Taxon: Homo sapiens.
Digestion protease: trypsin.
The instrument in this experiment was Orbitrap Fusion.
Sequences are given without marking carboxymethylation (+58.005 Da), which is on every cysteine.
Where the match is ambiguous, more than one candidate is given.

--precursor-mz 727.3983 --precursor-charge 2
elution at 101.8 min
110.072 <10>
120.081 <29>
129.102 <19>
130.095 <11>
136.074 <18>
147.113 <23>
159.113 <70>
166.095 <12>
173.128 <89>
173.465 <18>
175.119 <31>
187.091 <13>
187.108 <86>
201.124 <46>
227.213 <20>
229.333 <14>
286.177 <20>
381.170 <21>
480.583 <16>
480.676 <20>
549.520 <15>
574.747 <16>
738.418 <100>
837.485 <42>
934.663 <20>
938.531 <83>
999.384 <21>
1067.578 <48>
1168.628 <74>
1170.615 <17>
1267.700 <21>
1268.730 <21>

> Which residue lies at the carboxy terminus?
Arginine (R)

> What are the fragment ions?
175.119,y(1) +R
738.418,y(6)
837.485,y(7) +V
938.531,y(8) +T
1067.578,y(9) +E
1168.628,y(10) +T
1267.700,y(11) +V
187.108,b(2) +SV
286.177,b(3) +V
159.113,a(2)
173.128,int VT-CO
201.124,int VT
136.074,imm(Y)

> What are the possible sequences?
SVVTETVSTYVIR, very high, 99%